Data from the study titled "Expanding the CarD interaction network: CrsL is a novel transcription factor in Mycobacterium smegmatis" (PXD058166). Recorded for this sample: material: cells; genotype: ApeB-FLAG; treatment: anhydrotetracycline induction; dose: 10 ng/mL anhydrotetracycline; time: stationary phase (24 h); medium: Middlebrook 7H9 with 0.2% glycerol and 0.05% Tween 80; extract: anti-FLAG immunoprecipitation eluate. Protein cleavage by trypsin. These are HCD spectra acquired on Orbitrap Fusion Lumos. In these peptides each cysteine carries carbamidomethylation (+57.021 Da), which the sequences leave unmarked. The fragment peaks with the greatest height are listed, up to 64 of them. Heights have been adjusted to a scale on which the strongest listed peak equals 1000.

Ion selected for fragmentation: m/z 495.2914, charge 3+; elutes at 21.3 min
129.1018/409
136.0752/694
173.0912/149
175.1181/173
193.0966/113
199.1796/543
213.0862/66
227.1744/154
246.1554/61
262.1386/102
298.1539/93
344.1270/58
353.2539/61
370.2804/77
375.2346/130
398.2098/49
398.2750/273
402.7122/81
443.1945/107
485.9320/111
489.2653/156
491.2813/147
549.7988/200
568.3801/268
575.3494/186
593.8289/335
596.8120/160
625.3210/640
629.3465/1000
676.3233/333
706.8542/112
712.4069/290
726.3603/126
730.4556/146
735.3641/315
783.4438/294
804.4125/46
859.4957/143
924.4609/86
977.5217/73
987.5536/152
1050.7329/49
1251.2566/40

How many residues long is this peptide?
Number of residues: 14.

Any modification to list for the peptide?
No, none.

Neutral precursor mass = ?
1482.852 Da, the result of (m/z minus 1.00728) times 3.

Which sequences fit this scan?
LLAAQQEAGKVTVR (firm)

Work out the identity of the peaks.
175.12 (y1) | 199.18 (a2) | 227.17 (b2) | 375.23 (y3) | 549.80 (y10-NH3^2) | 593.83 (y11^2) | 629.35 (y12^2) | 730.46 (y7) | 859.50 (y8) | 987.55 (y9)
Further peaks fit a co-eluting peptide: KVAVIGYGSQGHAHSLSLR, charge 4, m/z 495.78; its peaks: 398.28 (b4) | 568.38 (b6) | 575.35 (y5) | 712.41 (y6) | 783.44 (y7) | 977.52 (y9)